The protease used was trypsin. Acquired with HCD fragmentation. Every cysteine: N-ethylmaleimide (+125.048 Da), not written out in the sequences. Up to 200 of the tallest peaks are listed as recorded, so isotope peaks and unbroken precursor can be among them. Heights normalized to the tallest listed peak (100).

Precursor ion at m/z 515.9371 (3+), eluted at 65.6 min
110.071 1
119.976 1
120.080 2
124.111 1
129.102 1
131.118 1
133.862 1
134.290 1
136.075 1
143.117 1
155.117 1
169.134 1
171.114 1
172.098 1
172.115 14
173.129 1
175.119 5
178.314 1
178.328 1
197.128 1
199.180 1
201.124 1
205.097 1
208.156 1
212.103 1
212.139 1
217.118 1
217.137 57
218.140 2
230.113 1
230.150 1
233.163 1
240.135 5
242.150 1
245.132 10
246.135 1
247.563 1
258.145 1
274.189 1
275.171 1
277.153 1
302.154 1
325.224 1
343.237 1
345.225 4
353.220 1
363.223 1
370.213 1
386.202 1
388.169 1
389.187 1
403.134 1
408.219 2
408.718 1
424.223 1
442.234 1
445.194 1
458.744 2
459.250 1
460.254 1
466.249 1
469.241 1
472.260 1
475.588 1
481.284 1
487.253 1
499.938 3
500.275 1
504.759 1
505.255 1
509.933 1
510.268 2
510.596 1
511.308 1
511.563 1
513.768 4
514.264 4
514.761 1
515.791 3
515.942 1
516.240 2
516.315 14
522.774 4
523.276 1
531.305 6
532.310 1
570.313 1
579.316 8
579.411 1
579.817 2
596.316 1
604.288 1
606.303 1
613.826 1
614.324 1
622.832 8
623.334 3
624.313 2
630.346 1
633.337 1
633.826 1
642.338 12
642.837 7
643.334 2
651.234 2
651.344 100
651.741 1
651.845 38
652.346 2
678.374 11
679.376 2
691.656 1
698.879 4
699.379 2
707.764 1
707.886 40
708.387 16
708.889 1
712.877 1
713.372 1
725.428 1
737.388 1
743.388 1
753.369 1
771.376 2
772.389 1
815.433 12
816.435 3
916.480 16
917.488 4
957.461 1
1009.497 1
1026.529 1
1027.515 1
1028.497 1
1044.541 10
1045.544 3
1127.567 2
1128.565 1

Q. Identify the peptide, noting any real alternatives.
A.
  MLGSIQTHFWAVR - almost certain, 99%

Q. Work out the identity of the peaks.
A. 651.344 is y(11)++; 217.137 is a(2); 707.886 is y(12)++; 651.845 is y(11)++ isotope; 708.387 is y(12)++ isotope; 916.480 is y(7); 642.338 is y(11)-H2O++; 815.433 is y(6); 678.374 is y(5); 1044.541 is y(8); 245.132 is b(2); 579.316 is y(9)++; 622.832 is y(10)++; 642.837 is y(11)-H2O++ isotope; 531.305 is y(4); 175.119 is y(1); 240.135 is int. LGS-H2O; 514.264 is y(8)-NH3++; 522.774 is y(8)++; 917.488 is y(7) isotope; 513.768 is y(8)-H2O++; 345.225 is y(3); 698.879 is y(12)-H2O++; 816.435 is y(6) isotope; 623.334 is y(10)++ isotope; 1045.544 is y(8) isotope; 218.140 is a(2) isotope; 458.744 is y(7)++; 699.379 is y(12)-H2O++ isotope; 579.817 is y(9)++ isotope; 408.219 is y(6)++; 120.080 is immonium F; 652.346 is y(11)++ 2nd isotope; 679.376 is y(5) isotope; 643.334 is y(11)-H2O++ 2nd isotope; 510.268 is precursor-NH3+++; 258.145 is int. LGS; 274.189 is y(2); 1027.515 is y(8)-NH3; 514.761 is y(8)-NH3++ isotope; 110.071 is immonium H; 242.150 is int. IQ; 302.154 is b(3); 472.260 is y(12)+++; 386.202 is int. GSIQ; 523.276 is y(8)++ isotope; 613.826 is y(10)-H2O++; 708.889 is y(12)++ 2nd isotope; 459.250 is y(7)++ isotope; 532.310 is y(4) isotope; 246.135 is b(2) isotope; 173.129 is int. SI-CO; 570.313 is y(9)-H2O++; 143.117 is int. LG-CO; 509.933 is precursor-H2O+++; 1026.529 is y(8)-H2O; 515.942 is precursor+++; 230.113 is int. QT; 171.114 is int. LG; 201.124 is int. SI; 614.324 is y(10)-H2O++ isotope; 389.187 is b(4); 212.103 is int. QT-H2O; 408.718 is y(6)++ isotope